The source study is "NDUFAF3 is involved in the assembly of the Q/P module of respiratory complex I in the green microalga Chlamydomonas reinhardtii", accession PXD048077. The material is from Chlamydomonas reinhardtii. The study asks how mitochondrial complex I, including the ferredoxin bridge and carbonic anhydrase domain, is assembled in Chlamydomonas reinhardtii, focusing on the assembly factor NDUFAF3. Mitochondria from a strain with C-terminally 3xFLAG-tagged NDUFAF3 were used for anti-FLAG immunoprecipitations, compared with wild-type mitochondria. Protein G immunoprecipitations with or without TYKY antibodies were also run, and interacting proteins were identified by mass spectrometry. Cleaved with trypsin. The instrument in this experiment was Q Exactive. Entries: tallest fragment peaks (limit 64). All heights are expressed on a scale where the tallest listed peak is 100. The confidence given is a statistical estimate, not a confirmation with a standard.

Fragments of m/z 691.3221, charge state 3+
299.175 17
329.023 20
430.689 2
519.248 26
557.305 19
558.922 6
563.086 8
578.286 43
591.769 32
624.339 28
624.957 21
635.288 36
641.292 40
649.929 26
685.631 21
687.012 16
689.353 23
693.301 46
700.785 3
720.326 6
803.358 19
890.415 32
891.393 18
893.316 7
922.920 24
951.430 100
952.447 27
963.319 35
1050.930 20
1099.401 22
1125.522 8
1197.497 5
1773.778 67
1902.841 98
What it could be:
* GLGAGDLAHEGGFSDMPADVR, good, 90%
Chemical formula: C87H134N26O31S | Order not shown by the fragments: G1-L2, G5-G12, D15-M16, P17-R21
Peak annotations:
b4 299.175
y9^2 519.248
y5 557.305
b13^2 591.769
b14^2 635.288
y13-NH3^2 700.785
y7 803.358
y8 890.415
y18^2 922.920
y19^2 951.430
y17 1773.778